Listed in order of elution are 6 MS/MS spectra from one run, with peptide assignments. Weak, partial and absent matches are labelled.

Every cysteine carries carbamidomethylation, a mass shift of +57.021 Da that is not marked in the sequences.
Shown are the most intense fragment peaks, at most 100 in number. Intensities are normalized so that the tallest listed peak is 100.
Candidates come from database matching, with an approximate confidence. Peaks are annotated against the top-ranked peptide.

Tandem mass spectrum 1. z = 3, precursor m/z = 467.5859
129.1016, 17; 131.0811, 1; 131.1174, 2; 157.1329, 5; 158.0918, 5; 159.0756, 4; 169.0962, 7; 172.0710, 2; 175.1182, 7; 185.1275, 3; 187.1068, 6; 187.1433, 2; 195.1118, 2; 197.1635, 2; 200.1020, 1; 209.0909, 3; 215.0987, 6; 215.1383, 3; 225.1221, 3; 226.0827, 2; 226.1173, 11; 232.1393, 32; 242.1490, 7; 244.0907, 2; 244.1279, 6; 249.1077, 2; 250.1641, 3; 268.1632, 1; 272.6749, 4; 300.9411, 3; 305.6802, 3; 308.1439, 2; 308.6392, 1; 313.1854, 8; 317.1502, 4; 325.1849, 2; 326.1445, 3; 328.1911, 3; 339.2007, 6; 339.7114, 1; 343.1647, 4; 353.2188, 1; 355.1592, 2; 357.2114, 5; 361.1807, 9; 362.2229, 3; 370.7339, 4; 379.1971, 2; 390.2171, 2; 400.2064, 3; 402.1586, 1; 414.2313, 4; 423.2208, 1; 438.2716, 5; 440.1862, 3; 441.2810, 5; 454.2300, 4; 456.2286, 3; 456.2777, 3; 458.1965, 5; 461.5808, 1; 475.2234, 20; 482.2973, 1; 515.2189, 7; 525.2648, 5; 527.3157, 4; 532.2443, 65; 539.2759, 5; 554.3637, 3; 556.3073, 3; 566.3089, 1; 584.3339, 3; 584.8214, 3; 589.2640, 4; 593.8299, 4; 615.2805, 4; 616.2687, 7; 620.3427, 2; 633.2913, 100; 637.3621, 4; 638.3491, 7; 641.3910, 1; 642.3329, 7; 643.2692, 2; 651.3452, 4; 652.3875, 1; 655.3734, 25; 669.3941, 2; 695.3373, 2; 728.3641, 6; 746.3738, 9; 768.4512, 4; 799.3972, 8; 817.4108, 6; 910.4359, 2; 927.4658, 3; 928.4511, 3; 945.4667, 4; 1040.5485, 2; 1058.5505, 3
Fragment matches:
internal TG-CO: 131.0811
internal AL-CO: 157.1329
y1-NH3: 158.0918
internal TG: 159.0756
internal GN: 172.0710
y1: 175.1182
internal AL: 185.1275
a2: 187.1068
internal LT-CO: 187.1433
internal QA: 200.1020
b2: 215.0987
internal LT: 215.1383
internal NE-H2O: 226.0827
y2: 232.1393
internal LQ: 242.1490
internal NE: 244.0907
internal DK: 244.1279
y6-H2O++: 308.1439
y6-NH3++: 308.6392
internal LQA: 313.1854
y6++: 317.1502
b3-H2O: 325.1849
b6++: 328.1911
internal DKL: 357.2114
y3: 361.1807
y8-H2O++: 400.2064
internal TGNE: 402.1586
internal QALT: 414.2313
b4-H2O: 438.2716
internal KLQA: 441.2810
b4: 456.2777
y4-NH3: 458.1965
precursor-H2O+++: 461.5808
y4: 475.2234
y5-NH3: 515.2189
y5: 532.2443
b5: 584.3339
y11-H2O++: 584.8214
y11++: 593.8299
y6-H2O: 615.2805
y6-NH3: 616.2687
y6: 633.2913
b6-H2O: 637.3621
b6-NH3: 638.3491
y12-H2O++: 642.3329
y12++: 651.3452
b6: 655.3734
y7-H2O: 728.3641
y7: 746.3738
b7: 768.4512
y8-H2O: 799.3972
y8: 817.4108
y9-H2O: 927.4658
y9-NH3: 928.4511
y9: 945.4667
y10-H2O: 1040.5485
y10: 1058.5505
Possible peptides:
1. VDKLQALTGNEGR: firm
Mods: none | Elemental formula: C58H101N19O21 | Calculated monoisotopic mass: 1399.7419 Da | Backbone bonds with an ion: 12 of 12 | Protein: Anamorsin (CIAPIN1, Q6FI81) | Location: 29-41

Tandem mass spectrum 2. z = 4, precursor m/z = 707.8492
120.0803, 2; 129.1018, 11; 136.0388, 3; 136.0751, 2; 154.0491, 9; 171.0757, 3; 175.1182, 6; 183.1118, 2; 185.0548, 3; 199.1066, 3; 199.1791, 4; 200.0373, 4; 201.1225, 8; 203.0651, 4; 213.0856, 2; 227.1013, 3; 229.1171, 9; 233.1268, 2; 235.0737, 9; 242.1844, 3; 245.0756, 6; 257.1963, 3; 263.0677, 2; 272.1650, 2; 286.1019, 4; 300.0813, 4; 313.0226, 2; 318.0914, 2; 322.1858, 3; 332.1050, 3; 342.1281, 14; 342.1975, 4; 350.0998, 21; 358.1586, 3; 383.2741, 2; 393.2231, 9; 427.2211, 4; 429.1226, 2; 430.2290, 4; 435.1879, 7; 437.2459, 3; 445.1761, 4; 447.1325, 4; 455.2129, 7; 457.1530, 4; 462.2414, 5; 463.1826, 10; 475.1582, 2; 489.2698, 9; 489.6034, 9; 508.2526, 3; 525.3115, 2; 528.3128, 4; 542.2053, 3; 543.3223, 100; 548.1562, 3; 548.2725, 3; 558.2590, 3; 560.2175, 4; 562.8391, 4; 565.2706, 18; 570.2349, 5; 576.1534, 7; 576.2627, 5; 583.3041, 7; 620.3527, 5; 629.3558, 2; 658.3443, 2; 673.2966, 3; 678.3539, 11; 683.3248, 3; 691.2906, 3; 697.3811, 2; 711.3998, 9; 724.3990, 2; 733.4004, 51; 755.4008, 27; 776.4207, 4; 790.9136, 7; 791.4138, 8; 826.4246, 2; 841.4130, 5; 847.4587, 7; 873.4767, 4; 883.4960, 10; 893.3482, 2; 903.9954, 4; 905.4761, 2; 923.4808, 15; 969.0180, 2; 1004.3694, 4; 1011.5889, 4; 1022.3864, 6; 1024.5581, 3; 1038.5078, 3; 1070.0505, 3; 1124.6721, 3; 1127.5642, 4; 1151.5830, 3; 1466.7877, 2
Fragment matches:
b2-CH4SO: 171.0757
y1: 175.1182
internal SL-H2O: 183.1118
internal DS-H2O: 185.0548
internal PE-CO: 199.1066
internal SL: 201.1225
internal DS: 203.0651
internal DP: 213.0856
internal PE: 227.1013
internal DL: 229.1171
b2: 235.0737
internal LK: 242.1844
internal DE: 245.0756
internal KK: 257.1963
internal M[+15.9949]D: 263.0677
y5++: 272.1650
b3-CH4SO: 286.1019
internal DSD-H2O: 300.0813
internal DSD: 318.0914
internal SDE: 332.1050
internal DPE: 342.1281
internal DLI: 342.1975
b3: 350.0998
internal DEL: 358.1586
a4: 435.1879
b4-H2O: 445.1761
internal DSDE: 447.1325
internal LDPE: 455.2129
internal DPED: 457.1530
b4: 463.1826
y13+++: 489.2698
y13+++ isotope: 489.6034
y5-H2O: 525.3115
y5: 543.3223
a5: 548.2725
b5-H2O: 558.2590
y10++: 562.8391
b5: 576.2627
internal PEDLK: 583.3041
y11++: 620.3527
y6: 658.3443
b6: 691.2906
internal PEDLKK: 711.3998
y13-H2O++: 724.3990
y13++: 733.4004
y7: 755.4008
y14++: 790.9136
y14++ isotope: 791.4138
y15++: 847.4587
y8: 883.4960
b8: 893.3482
y16++: 903.9954
y9: 1011.5889
b9: 1022.3864
y10: 1124.6721
Possible peptides:
1. SM[+15.9949]DLIDSDELLDPEDLKKPDPASLR: firm
Mods: oxidation on M2 | Elemental formula: C120H198N30O46S | Calculated monoisotopic mass: 2827.3797 Da | Backbone bonds with an ion: 18 of 24 | Protein: Anamorsin (CIAPIN1, Q6FI81) | Location: 209-233

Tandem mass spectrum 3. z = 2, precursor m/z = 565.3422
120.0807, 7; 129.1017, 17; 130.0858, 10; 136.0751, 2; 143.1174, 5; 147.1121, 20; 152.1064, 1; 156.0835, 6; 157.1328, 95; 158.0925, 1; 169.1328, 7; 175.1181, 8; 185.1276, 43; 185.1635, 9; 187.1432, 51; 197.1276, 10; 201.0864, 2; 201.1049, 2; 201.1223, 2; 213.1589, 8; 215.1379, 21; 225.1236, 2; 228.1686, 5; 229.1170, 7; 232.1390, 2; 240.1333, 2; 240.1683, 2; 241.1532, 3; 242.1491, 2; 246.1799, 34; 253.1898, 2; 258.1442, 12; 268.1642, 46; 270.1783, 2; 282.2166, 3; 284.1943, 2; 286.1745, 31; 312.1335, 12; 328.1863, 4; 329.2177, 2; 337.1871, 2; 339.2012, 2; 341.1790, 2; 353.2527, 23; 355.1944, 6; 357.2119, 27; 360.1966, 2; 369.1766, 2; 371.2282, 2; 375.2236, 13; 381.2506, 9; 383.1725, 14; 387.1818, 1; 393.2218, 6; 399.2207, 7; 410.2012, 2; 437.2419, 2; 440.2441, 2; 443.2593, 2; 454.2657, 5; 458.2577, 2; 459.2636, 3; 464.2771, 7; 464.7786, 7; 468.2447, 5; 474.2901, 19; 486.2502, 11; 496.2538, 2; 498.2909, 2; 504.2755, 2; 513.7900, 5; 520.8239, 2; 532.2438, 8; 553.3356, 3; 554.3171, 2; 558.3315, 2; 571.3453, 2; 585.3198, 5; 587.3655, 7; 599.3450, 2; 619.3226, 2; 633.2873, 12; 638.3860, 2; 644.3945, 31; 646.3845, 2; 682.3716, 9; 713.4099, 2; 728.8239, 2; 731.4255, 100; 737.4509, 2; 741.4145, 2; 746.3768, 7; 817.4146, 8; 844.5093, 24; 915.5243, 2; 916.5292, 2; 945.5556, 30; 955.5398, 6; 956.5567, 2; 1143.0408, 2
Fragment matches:
y1-H2O: 129.1017
y1-NH3: 130.0858
y1: 147.1121
a2: 157.1328
b2: 185.1276
internal LV-CO: 185.1635
internal LT-CO: 187.1432
internal LT-H2O: 197.1276
internal LS: 201.1223
internal LV: 213.1589
internal LT: 215.1379
y2-H2O: 228.1686
internal VE: 229.1170
internal LSG-H2O: 240.1333
y2: 246.1799
internal LSG: 258.1442
b3-H2O: 268.1642
internal GLV: 270.1783
b3: 286.1745
internal VEV: 328.1863
y3-H2O: 357.2119
internal LSGL: 371.2282
y3: 375.2236
b4-H2O: 381.2506
internal GLVE: 399.2207
y9-H2O++: 464.2771
y9-H2O++ isotope: 464.7786
y4: 474.2901
y10-H2O++: 520.8239
b7-H2O: 638.3860
y6: 644.3945
y7-H2O: 713.4099
y7: 731.4255
b8-H2O: 737.4509
y8: 844.5093
y9: 945.5556
Possible peptides:
1. ALTLSGLVEVK: firm
Mods: none | Elemental formula: C51H92N12O16 | Calculated monoisotopic mass: 1128.6754 Da | Backbone bonds with an ion: 8 of 10 | Protein: Anamorsin (CIAPIN1, Q6FI81) | Location: 118-128

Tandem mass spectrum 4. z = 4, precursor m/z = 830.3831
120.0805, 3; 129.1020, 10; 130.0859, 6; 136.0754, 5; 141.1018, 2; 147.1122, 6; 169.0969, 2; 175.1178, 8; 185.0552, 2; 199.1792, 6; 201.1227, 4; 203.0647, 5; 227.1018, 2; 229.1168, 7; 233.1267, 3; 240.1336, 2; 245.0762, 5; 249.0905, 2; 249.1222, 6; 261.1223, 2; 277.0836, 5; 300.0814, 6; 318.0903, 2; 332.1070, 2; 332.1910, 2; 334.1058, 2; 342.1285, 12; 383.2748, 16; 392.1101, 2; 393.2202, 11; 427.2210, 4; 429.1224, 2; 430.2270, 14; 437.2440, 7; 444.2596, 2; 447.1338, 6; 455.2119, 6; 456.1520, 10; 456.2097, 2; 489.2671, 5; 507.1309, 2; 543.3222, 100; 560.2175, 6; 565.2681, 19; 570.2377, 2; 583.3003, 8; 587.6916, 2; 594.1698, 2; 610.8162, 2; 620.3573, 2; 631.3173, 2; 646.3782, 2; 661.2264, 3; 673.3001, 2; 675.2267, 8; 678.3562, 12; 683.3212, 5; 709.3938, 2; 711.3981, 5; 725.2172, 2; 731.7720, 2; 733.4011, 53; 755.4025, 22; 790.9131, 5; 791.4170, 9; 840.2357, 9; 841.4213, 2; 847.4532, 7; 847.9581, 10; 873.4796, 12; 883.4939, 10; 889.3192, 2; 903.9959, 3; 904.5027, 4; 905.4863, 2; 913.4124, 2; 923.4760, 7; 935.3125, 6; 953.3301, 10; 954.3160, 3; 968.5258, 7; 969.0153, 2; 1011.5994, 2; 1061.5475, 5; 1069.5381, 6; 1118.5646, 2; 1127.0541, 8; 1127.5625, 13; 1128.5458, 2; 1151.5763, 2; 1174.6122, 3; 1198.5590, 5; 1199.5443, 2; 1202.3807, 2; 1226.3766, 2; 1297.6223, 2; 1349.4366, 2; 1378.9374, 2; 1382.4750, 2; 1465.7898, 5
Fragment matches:
internal PA-CO: 141.1018
internal PA: 169.0969
y1: 175.1178
internal DS-H2O: 185.0552
internal SL: 201.1227
internal DS: 203.0647
internal PE: 227.1018
internal DL: 229.1168
internal ED: 245.0762
a2: 249.0905
b2: 277.0836
internal DDS-H2O: 300.0814
internal DDS: 318.0903
internal SDE: 332.1070
internal DSM: 334.1058
internal DPE: 342.1285
b3: 392.1101
internal EDDS: 447.1338
internal LDPE: 455.2119
y13+++: 489.2671
b4: 507.1309
y5: 543.3222
b5: 594.1698
y11++: 620.3573
internal PEDLKK: 711.3981
b6: 725.2172
y13++: 733.4011
y7: 755.4025
y14++: 790.9131
y14++ isotope: 791.4170
b7: 840.2357
y15++: 847.4532
y15++ isotope: 847.9581
y8: 883.4939
b8-CH4SO: 889.3192
y16++: 903.9959
y16++ isotope: 904.5027
b8-H2O: 935.3125
b8: 953.3301
y17++: 968.5258
y9: 1011.5994
y19++: 1069.5381
y20++: 1127.0541
y20++ isotope: 1127.5625
y21-H2O++: 1174.6122
y13: 1465.7898
Possible peptides:
1. M[+15.9949]EDDSMDLIDSDELLDPEDLKKPDPASLR: firm
Mods: oxidation on M1 | Elemental formula: C138H224N34O56S2 | Calculated monoisotopic mass: 3317.5167 Da | Backbone bonds with an ion: 20 of 28 | Protein: Anamorsin (CIAPIN1, Q6FI81) | Location: 205-233

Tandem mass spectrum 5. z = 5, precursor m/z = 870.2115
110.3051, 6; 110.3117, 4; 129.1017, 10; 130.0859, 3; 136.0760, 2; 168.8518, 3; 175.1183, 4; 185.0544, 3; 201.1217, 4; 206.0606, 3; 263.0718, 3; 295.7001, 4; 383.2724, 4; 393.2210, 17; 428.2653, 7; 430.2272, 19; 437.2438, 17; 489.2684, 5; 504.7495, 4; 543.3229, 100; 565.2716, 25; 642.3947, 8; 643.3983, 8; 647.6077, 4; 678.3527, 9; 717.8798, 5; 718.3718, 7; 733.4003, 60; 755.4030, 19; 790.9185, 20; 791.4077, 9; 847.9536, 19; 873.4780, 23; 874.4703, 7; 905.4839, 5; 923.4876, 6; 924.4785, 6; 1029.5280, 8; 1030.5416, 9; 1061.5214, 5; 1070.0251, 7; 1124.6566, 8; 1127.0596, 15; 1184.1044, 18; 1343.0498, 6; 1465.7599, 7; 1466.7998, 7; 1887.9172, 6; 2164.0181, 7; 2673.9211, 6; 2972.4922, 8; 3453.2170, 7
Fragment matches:
y1: 175.1183
internal LS: 201.1217
b3: 428.2653
y13+++: 489.2684
y5: 543.3229
b5: 642.3947
y13++: 733.4003
y7: 755.4030
y14++: 790.9185
b9: 1029.5280
y20++: 1127.0596
Possible peptides:
1. KLWTLSANDM[+15.9949]EDDSMDLIDSDELLDPEDLKKPDPASLR: tentative
2. KLWTLSANDMEDDSM[+15.9949]DLIDSDELLDPEDLKKPDPASLR: tentative
Protein: Anamorsin (CIAPIN1, Q6FI81) | Location: 196-233

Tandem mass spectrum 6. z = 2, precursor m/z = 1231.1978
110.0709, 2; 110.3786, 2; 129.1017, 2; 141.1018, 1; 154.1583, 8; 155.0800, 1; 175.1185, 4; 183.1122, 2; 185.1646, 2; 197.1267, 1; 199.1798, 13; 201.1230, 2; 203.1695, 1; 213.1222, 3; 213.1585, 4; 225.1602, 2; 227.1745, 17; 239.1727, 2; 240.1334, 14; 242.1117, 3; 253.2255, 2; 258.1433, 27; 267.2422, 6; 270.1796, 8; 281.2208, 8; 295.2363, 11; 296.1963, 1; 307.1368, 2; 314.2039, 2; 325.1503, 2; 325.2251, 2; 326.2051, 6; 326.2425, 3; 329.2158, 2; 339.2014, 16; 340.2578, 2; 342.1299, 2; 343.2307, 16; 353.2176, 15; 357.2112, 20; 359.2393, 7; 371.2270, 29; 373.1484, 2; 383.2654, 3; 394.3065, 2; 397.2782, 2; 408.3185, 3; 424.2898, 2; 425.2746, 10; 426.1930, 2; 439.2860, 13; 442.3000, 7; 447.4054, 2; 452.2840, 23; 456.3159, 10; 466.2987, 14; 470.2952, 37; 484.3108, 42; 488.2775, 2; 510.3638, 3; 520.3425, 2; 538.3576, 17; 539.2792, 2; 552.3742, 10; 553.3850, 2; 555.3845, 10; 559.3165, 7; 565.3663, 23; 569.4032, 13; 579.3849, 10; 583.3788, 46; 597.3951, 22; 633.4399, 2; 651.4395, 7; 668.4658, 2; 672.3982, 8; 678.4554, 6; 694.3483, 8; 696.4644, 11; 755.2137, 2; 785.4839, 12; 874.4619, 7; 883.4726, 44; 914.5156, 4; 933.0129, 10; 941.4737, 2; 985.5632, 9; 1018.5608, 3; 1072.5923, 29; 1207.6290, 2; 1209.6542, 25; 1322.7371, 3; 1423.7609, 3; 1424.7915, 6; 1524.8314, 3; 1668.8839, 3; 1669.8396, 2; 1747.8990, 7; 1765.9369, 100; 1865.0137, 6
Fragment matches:
H immonium: 110.0709
internal PG: 155.0800
y1: 175.1185
internal LS-H2O: 183.1122
internal LV-CO: 185.1646
internal VP: 197.1267
a2: 199.1798
internal LS: 201.1230
internal LV: 213.1585
b2: 227.1745
internal LSG-H2O: 240.1334
internal PGS: 242.1117
internal LSG: 258.1433
internal GLV: 270.1796
internal ILS-H2O: 296.1963
internal ILS: 314.2039
b3: 340.2578
internal SGLV: 357.2112
y3: 359.2393
internal ILSG: 371.2270
a5: 456.3159
b5-H2O: 466.2987
b5: 484.3108
y4: 488.2775
y5: 559.3165
a6: 569.4032
b6-H2O: 579.3849
b6: 597.3951
a7: 668.4658
y6: 672.3982
b7-H2O: 678.4554
b7: 696.4644
y7: 785.4839
y17-H2O++: 874.4619
y17++: 883.4726
y18++: 933.0129
y9: 985.5632
y10: 1072.5923
y11: 1209.6542
y12: 1322.7371
y14: 1524.8314
y16: 1668.8839
y17: 1765.9369
y18: 1865.0137
Possible peptides:
1. IILSGLVPGSTTLHSAEILAEIAR: firm
Mods: none | Elemental formula: C110H189N29O34 | Calculated monoisotopic mass: 2460.3952 Da | Backbone bonds with an ion: 17 of 23 | Protein: Anamorsin (CIAPIN1, Q6FI81) | Location: 62-85

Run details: The biological material was derived from Homo sapiens. Spectra were acquired by HCD fragmentation.